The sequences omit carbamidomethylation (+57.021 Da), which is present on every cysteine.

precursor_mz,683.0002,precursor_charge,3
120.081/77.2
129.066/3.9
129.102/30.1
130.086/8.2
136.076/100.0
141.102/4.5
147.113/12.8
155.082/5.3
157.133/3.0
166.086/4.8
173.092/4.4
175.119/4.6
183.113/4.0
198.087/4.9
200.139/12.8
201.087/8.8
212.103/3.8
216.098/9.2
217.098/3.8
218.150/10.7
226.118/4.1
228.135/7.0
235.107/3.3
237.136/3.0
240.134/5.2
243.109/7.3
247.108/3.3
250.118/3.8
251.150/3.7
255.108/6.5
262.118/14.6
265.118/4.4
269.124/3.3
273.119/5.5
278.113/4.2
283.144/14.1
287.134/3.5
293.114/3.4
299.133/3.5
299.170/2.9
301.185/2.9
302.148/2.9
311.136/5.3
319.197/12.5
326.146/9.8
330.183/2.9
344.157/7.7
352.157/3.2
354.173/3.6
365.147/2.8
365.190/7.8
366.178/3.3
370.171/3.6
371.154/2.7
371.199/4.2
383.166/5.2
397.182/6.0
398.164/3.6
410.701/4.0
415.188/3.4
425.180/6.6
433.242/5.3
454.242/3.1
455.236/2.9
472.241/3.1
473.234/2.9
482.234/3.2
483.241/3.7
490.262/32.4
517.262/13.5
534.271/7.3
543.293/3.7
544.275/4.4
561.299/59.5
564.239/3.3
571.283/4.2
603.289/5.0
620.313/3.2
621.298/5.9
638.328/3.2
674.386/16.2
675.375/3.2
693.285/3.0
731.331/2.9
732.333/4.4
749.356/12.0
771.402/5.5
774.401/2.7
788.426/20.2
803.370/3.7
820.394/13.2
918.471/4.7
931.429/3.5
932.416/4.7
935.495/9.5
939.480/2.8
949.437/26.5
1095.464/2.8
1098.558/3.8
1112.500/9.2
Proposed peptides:
1. KQNYSQAEYFNIAGNTAK (prob. 99%)
Mods: none; Elemental formula: C90H135N25O30; Error: -0.9 ppm; Intensity explained: 79%; Bonds covered: 14 of 17; Organism: Treponema denticola; Neutral mass: 2045.979 Da
Labelled peaks: 120.08: b2-18^2+; 129.07: internal-AG; 129.10: y1-18; 130.09: y1-17; 136.08: Imm-Y; 147.11: y1; 155.08: internal-TA-18; 173.09: internal-TA; 198.09: internal-SQ-18; 200.14: y2-18; 201.09: internal-AE; 216.10: internal-SQ; 218.15: y2; 228.14: internal-NI; 240.13: b2-17; 243.11: internal-QN; 250.12: internal-NY-28; 255.11: internal-GNT-18; 262.12: internal-FN; 265.12: internal-EY-28; 269.12: internal-SQA-18; 273.12: internal-GNT; 278.11: internal-NY; 287.13: internal-SQA; 293.11: internal-EY; 299.17: internal-NIA; 301.19: y3-18; 302.15: b5-18^2+; 319.20: y3; 344.16: internal-AGNT; 354.17: b3-17; 365.15: internal-NYS; 366.18: b6-18^2+; 410.70: b7^2+; 425.18: internal-YFN; 433.24: y4; 473.23: y5-17; 490.26: y5; 534.27: b4; 543.29: y6-18; 544.28: y6-17; 561.30: y6; 603.29: b5-18; 621.30: b5; 674.39: y7; 732.33: b6-17; 749.36: b6; 771.40: y8-17; 788.43: y8; 803.37: b7-17; 820.39: b7; 918.47: y9-17; 931.43: b8-18; 932.42: b8-17; 935.50: y9; 949.44: b8; 1095.46: b9-17; 1098.56: y10; 1112.50: b9

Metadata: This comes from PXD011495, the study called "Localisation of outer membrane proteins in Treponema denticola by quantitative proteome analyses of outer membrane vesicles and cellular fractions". This sample is of Treponema denticola ATCC 35405 origin. Sample details: strain: ATCC 35405. Enzyme: trypsin. Note that the instrument was Q Exactive.